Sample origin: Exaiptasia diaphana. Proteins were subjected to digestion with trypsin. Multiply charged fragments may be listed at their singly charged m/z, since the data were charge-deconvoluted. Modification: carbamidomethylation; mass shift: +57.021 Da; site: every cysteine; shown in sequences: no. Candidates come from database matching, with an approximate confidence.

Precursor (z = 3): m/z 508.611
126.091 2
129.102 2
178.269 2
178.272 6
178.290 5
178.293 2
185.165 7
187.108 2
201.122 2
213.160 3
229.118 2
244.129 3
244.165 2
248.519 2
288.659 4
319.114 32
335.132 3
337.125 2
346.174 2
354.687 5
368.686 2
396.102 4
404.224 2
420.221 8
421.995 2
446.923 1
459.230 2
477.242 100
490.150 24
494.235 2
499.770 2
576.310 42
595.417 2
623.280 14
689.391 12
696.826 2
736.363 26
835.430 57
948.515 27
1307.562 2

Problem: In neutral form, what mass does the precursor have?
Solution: Using (m/z − 1.00728) × 3, the mass is 1522.811 Da.

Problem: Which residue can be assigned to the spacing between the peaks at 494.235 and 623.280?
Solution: The difference is 129.045, which corresponds to glutamate (E), residue mass 129.043.

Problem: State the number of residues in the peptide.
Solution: Number of residues: 14.

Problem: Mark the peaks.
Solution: 420.221 (y4); 477.242 (y5 +G); 576.310 (y6 +V); 288.659 (y6++); 689.391 (y7 +L); 494.235 (b4); 623.280 (b5 +E); 736.363 (b6 +I); 368.686 (b6++); 835.430 (b7 +V); 948.515 (b8 +L); 346.174 (y3-NH3); 459.230 (y5-H2O); 185.165 (internal IV-CO); 213.160 (internal IV)

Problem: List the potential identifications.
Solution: NEIHEIVLVGGSTR
Probability: 0.99
Other candidates: n/a

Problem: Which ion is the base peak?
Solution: The ion y5 gives the peak at m/z 477.242; it corresponds to the last 5 residues (GGSTR), charge 1+.

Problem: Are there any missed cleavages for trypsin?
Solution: No.

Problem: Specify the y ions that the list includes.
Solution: y4, y5, y6 and y7.